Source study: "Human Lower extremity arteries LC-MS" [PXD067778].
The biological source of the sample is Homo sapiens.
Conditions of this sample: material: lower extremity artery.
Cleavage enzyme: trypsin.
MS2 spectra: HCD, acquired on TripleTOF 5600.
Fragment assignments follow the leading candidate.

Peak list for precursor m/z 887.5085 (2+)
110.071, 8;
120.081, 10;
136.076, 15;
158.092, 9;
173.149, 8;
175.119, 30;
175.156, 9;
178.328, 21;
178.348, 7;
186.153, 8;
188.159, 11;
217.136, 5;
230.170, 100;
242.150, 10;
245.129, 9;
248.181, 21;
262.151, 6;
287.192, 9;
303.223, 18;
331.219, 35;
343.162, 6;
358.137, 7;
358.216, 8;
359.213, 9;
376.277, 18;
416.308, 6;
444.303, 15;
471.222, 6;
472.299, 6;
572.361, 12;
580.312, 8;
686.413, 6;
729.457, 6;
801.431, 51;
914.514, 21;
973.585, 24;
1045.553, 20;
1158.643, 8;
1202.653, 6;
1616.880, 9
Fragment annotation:
175.119,y1+
262.151,y2+
729.457,y6+
973.585,y8+
1202.653,y10+
331.219,b1+
444.303,b2+
572.361,b3+
801.431,b5+
914.514,b6+
1045.553,b7+
1158.643,b8+
158.092,y1-NH3+
303.223,a1+
416.308,a2+
242.150,IQ internal
343.162,NDI internal
358.137,QND internal
358.216,IML internal
471.222,IQND internal
230.170,intact tag
Candidate: (tmt)-TIQNDIMLLQLSR
Estimated confidence: 99%
Modified residues: a TMT 6/10/11-plex tag on the N-terminus | Elemental formula: C74[13C]4H137N20[15N]O23S | Bonds covered: 9 of 12 | Protein's organism: Homo sapiens | Precursor neutral mass: 1773.002 Da | Residues whose order the peaks leave open: N4-D5, L9-L11